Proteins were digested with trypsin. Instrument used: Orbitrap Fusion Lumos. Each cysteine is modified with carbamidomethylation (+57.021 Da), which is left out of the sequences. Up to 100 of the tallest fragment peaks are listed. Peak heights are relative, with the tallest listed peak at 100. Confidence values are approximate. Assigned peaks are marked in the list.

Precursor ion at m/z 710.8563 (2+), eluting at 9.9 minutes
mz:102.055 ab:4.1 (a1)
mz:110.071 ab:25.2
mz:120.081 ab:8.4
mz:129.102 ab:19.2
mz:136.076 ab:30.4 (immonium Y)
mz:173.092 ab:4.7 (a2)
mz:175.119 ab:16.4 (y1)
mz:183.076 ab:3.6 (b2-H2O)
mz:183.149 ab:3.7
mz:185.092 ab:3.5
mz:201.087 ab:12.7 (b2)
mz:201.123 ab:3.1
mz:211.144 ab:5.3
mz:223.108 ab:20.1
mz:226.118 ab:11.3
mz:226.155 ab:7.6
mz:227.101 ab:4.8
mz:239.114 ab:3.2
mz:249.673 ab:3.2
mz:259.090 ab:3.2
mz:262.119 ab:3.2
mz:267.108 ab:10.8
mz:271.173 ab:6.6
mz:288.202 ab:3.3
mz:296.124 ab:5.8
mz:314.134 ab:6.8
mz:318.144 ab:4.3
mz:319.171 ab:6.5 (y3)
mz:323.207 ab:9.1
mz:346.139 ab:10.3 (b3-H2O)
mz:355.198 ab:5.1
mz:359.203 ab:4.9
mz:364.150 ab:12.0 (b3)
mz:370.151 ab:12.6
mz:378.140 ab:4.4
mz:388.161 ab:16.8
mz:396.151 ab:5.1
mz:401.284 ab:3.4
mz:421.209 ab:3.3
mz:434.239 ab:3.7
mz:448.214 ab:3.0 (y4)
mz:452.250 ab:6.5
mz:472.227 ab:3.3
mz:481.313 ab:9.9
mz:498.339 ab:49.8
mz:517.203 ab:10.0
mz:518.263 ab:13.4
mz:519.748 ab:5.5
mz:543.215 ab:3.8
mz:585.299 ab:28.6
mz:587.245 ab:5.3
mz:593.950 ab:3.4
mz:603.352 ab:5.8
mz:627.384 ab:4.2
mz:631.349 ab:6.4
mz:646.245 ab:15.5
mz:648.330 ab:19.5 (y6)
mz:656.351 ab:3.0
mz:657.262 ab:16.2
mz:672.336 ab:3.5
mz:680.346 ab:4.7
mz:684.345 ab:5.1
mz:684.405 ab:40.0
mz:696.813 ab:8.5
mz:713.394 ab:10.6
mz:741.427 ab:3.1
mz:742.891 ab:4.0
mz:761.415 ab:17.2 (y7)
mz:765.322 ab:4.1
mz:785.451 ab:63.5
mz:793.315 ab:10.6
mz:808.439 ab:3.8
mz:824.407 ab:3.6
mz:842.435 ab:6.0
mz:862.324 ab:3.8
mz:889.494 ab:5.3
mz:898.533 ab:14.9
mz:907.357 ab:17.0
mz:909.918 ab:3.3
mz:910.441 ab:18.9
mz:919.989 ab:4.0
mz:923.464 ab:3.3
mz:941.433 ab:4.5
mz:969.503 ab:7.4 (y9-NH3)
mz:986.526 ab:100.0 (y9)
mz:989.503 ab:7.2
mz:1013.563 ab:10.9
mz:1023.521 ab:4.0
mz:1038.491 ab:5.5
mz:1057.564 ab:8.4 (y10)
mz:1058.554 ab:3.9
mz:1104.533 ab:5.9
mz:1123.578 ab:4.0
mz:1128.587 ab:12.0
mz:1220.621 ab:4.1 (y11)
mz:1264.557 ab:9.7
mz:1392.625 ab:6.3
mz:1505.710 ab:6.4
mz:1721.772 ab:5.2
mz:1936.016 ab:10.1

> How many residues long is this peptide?
Residue count: 13.

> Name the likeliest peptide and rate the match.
{"EAYAPQISLEGSR": 0.99}

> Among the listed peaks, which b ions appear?
b2 and b3.

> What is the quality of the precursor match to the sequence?
Theoretical m/z = 710.8570, thus error = -1.0 ppm.